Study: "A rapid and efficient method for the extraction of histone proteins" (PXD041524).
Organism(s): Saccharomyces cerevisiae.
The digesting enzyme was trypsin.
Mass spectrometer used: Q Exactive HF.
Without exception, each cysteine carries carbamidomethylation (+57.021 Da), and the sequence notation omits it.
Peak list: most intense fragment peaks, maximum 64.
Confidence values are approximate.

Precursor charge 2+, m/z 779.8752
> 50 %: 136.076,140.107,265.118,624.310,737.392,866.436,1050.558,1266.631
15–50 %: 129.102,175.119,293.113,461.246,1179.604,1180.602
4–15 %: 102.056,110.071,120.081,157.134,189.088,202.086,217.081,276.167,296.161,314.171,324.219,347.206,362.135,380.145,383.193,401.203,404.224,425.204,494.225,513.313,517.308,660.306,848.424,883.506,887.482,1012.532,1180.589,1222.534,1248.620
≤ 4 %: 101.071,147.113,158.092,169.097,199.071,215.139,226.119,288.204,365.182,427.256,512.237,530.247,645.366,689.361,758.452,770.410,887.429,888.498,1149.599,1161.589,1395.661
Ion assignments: 175.119 y1 | 276.167 y2 | 347.206 y3 | 461.246 y4 | 624.310 y5 | 737.392 y6 | 866.436 y7 | 1050.558 y8 | 1179.604 y9 | 1266.631 y10 | 293.113 b2 | 380.145 b3 | 158.092 y1-17 | 848.424 y7-18 | 425.204 y7-17^2+ | 1161.589 y9-18 | 1248.620 y10-18 | 362.135 b3-18 | 265.118 a2 | 189.088 internal ES-28 | 199.071 internal ES-18 | 217.081 internal ES | 296.161 internal EK[Propionyl]-18 | 314.171 internal EK[Propionyl] | 383.193 internal SEK[Propionyl]-18 | 401.203 internal SEK[Propionyl] | 427.256 internal K[Propionyl]EL | 530.247 internal ESEK[Propionyl] | 102.056 imm E | 136.076 imm Y
Candidates:
1. YESEK[Propionyl]ELYNATR (0.90)
Modifications: propionylation on K5
Matched intensity: 74%
Backbone bonds with an ion: 10 of 11
Protein: Non-histone chromosomal protein 6B (NHP6B, P11633)
Residues: 87-98
Organism: Saccharomyces cerevisiae
Neutral mass: 1557.736 Da
Residues the ladder does not order: Y1-E2